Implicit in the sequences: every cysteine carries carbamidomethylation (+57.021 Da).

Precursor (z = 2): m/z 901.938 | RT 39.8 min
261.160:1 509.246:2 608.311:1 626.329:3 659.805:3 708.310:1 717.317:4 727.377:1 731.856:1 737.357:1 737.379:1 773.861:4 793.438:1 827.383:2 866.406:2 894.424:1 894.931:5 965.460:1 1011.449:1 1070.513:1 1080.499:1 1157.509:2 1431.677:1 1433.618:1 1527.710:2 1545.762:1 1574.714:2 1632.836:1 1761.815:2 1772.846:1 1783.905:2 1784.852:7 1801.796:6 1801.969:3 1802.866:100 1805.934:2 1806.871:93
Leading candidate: KIEQFFEDNFQTEK (60%)
Observed mass: 1801.861 Da
Fragment ions:
y11-NH3++ 708.31
b6 793.44
y9 1157.51
b12 1527.71
precursor 1802.87

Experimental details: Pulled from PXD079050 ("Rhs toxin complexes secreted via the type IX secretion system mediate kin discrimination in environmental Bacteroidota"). Species: Chryseobacterium nematophagum. Sample details: material: culture supernatant (secreted proteins); time: overnight culture; extract: TCA precipitation. Digestion of the proteins employed trypsin. Acquisition was done on timsTOF HT.